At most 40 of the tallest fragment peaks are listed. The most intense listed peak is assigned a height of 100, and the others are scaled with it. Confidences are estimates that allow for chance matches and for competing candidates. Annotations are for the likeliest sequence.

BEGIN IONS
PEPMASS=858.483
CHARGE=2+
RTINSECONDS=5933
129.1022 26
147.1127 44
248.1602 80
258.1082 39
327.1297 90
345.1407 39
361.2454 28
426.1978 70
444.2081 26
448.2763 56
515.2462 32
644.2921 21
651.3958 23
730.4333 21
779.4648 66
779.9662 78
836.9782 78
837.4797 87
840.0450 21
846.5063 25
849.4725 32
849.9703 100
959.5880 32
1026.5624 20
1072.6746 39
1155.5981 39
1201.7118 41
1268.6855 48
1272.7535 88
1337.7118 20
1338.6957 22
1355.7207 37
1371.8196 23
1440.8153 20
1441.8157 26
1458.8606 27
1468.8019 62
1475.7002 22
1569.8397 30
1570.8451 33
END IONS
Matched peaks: 147.1127 is y1, 248.1602 is y2, 361.2454 is y3, 448.2763 is y4, 846.5063 is y7, 959.5880 is y8, 1072.6746 is y9, 1201.7118 is y10, 1272.7535 is y11, 1371.8196 is y12, 1458.8606 is y13, 779.4648 is y14 2+, 258.1082 is b2, 345.1407 is b3, 444.2081 is b4, 515.2462 is b5, 644.2921 is b6, 1026.5624 is b9, 1155.5981 is b10, 1268.6855 is b11, 1355.7207 is b12, 1468.8019 is b13, 1569.8397 is b14, 129.1022 is y1-H2O, 1441.8157 is y13-NH3, 327.1297 is b3-H2O, 426.1978 is b4-H2O, 1337.7118 is b12-H2O, 1338.6957 is b12-NH3, 1440.8153 is a13, 849.4725 is prec-H2O 2+, 849.9703 is prec-NH3 2+, 779.9662 is y14 2+ 13C, 1570.8451 is b14 13C
Proposed sequence: (+43.01)-DVSVAELLRELSLTK (0.99)
Matched intensity: 85% | Organism: Homo sapiens | Order not shown by the fragments: none

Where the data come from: Origin (species): Homo sapiens. Experimental condition: strain: U2OS; treatment: hydroxyurea; time: 24 h; extract: His10-SUMO-2 conjugate purification (denaturing). The digestion used trypsin. The spectra were recorded with HCD fragmentation.